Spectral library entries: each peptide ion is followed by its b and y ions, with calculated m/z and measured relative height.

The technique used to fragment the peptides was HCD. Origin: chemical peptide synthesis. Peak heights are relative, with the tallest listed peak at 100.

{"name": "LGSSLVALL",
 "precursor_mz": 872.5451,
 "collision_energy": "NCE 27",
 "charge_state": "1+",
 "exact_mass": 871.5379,
 "ms2": [[171.113,1,"b2"],[245.186,5,"y2"],[258.145,3,"b3"],[316.223,2,"y3"],[345.177,11,"b4"],[415.292,8,"y4"],[458.261,34,"b5"],[528.376,3,"y5"],[557.329,47,"b6"],[615.408,1,"y6"],[628.366,100,"b7"],[702.440,1,"y7"],[741.451,70,"b8"],[759.461,2,"y8"]]}

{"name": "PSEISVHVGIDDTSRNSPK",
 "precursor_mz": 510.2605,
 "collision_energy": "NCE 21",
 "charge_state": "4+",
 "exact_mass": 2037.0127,
 "ms2": [[147.113,13,"y1"],[185.092,15,"b2"],[244.166,5,"y2"],[314.135,5,"b3"],[375.693,50,"b7^2+"],[395.214,41,"y7^2+"],[425.227,31,"b8^2+"],[452.728,22,"y8^2+"],[453.738,8,"b9^2+"],[475.908,27,"y13^3+"],[537.941,10,"y15^3+"],[566.783,6,"y10^2+"],[567.793,15,"b11^2+"],[575.636,23,"y16^3+"],[595.294,64,"y11^2+"],[613.319,24,"b6"],[618.650,46,"y17^3+"],[625.307,54,"b12^2+"],[644.828,49,"y12^2+"],[647.661,100,"y18^3+"]]}

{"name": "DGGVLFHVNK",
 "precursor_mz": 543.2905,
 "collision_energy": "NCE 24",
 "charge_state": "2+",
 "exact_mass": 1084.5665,
 "ms2": [[147.113,27,"y1"],[173.056,9,"b2"],[230.077,58,"b3"],[261.156,26,"y2"],[329.146,54,"b4"],[360.224,14,"y3"],[379.221,7,"y6^2+"],[428.756,13,"y7^2+"],[442.230,11,"b5"],[457.266,23,"y8^2+"],[485.777,29,"y9^2+"],[497.283,34,"y4"],[589.298,6,"b6"],[644.352,54,"y5"],[726.357,8,"b7"],[757.436,100,"y6"],[825.425,12,"b8"],[856.504,5,"y7"],[913.525,5,"y8"],[939.468,12,"b9"]]}

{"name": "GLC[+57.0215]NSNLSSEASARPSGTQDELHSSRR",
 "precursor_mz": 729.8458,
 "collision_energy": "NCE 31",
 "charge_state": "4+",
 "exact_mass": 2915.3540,
 "ms2": [[171.113,12,"b2"],[175.119,10,"y1"],[331.143,13,"b3"],[378.217,6,"y6^2+"],[442.738,18,"y7^2+"],[532.218,4,"b5"],[566.287,2,"y15^3+"],[595.298,5,"y16^3+"],[618.977,12,"y17^3+"],[661.991,9,"y18^3+"],[691.002,27,"y19^3+"],[720.013,100,"y20^3+"],[735.358,7,"y13^2+"],[757.707,46,"y21^3+"],[795.722,51,"y22^3+"],[824.732,70,"y23^3+"],[862.747,77,"y24^3+"],[916.090,46,"y25^3+"]]}

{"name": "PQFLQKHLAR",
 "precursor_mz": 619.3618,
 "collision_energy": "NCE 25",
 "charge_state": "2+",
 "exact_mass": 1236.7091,
 "ms2": [[175.119,22,"y1"],[226.119,69,"b2"],[246.156,15,"y2"],[359.240,15,"y3"],[373.187,41,"b3"],[486.271,16,"b4"],[496.299,50,"y4"],[506.806,46,"y8^2+"],[532.306,2,"b9^2+"],[570.835,44,"y9^2+"],[614.330,16,"b5"],[624.394,33,"y5"],[742.425,23,"b6"],[752.453,48,"y6"],[865.537,37,"y7"],[879.484,2,"b7"],[992.568,7,"b8"],[1012.605,100,"y8"],[1063.605,14,"b9"],[1140.664,8,"y9"]]}

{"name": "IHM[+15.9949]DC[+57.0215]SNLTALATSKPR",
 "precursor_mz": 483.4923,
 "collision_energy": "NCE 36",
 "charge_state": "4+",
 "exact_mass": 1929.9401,
 "ms2": [[175.119,8,"y1"],[244.153,2,"y4^2+"],[251.150,29,"b2"],[257.110,4,"b4^2+"],[272.172,25,"y2"],[294.677,12,"y5^2+"],[330.195,21,"y6^2+"],[337.125,2,"b5^2+"],[386.737,20,"y7^2+"],[398.186,10,"b3"],[400.267,11,"y3"],[422.256,19,"y8^2+"],[472.780,14,"y9^2+"],[487.299,35,"y4"],[494.205,2,"b8^2+"],[513.213,23,"b4"],[529.322,4,"y10^2+"],[588.346,67,"y5"],[659.383,100,"y6"],[673.243,11,"b5"],[760.275,4,"b6"],[772.468,38,"y7"],[843.505,24,"y8"],[874.318,16,"b7"],[944.552,9,"y9"]]}

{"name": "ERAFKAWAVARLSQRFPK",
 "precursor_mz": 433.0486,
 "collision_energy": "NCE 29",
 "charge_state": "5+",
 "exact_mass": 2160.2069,
 "ms2": [[147.113,42,"y1"],[183.117,4,"y4^3+"],[244.166,15,"y2"],[286.151,4,"b2"],[316.679,2,"b5^2+"],[338.200,7,"y5^2+"],[352.198,25,"b6^2+"],[357.188,11,"b3"],[391.234,2,"y3"],[401.244,4,"y10^3+"],[424.923,41,"y11^3+"],[438.259,5,"y7^2+"],[467.270,5,"b12^3+"],[480.756,17,"b8^2+"],[486.949,28,"y12^3+"],[504.257,33,"b4"],[510.628,11,"y13^3+"],[516.309,3,"y8^2+"],[538.967,9,"b14^3+"],[547.335,3,"y4"],[551.828,25,"y9^2+"],[553.326,13,"y14^3+"],[601.362,46,"y10^2+"],[632.352,27,"b5"],[636.880,100,"y11^2+"],[703.389,6,"b6"],[729.920,9,"y12^2+"],[765.439,4,"y13^2+"]]}

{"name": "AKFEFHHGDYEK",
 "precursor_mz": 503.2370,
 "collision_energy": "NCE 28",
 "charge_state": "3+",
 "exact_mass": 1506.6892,
 "ms2": [[147.113,17,"y1"],[200.139,16,"b2"],[347.208,3,"b3"],[374.667,13,"y6^2+"],[439.219,6,"y3"],[443.196,5,"y7^2+"],[449.222,3,"b7^2+"],[516.730,12,"y8^2+"],[535.246,5,"b9^2+"],[581.252,11,"y9^2+"],[611.267,13,"y5"],[616.778,2,"b10^2+"],[654.786,100,"y10^2+"],[681.299,10,"b11^2+"],[718.833,4,"y11^2+"],[748.326,13,"y6"],[760.378,7,"b6"],[885.385,3,"y7"],[1032.453,2,"y8"]]}

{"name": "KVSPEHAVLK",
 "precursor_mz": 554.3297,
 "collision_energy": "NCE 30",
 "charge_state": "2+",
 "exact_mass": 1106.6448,
 "ms2": [[147.113,38,"y1"],[228.171,15,"b2"],[260.197,22,"y2"],[315.203,7,"b3"],[375.201,5,"b7^2+"],[397.232,6,"y7^2+"],[424.735,15,"b8^2+"],[440.748,21,"y8^2+"],[567.361,7,"y5"],[793.457,40,"y7"],[848.462,20,"b8"],[880.489,100,"y8"],[961.547,8,"b9"],[979.557,35,"y9"]]}

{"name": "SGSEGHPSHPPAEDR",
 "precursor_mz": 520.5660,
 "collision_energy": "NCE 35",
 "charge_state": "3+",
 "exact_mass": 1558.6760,
 "ms2": [[145.061,15,"b2"],[175.119,20,"y1"],[232.093,6,"b3"],[290.146,12,"y2"],[294.143,20,"y5^2+"],[342.669,100,"y6^2+"],[411.199,9,"y7^2+"],[438.683,6,"b9^2+"],[454.715,4,"y8^2+"],[487.210,3,"b10^2+"],[490.226,6,"y4"],[503.241,35,"y9^2+"],[555.216,15,"b6"],[587.278,54,"y5"],[600.281,16,"y11^2+"],[652.269,5,"b7"],[664.803,8,"y12^2+"],[684.331,54,"y6"],[708.319,20,"y13^2+"],[736.829,8,"y14^2+"],[821.390,4,"y7"],[876.359,16,"b9"],[1005.475,13,"y9"]]}

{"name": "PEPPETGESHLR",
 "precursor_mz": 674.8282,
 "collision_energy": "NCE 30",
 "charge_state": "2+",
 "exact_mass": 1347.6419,
 "ms2": [[175.119,1,"y1"],[227.103,6,"b2"],[288.203,1,"y2"],[324.155,1,"b3"],[400.206,1,"y7^2+"],[464.728,1,"y8^2+"],[512.294,1,"y4"],[513.254,11,"y9^2+"],[561.781,100,"y10^2+"],[698.358,2,"y6"],[799.406,3,"y7"],[928.448,2,"y8"],[1025.501,8,"y9"],[1122.554,8,"y10"]]}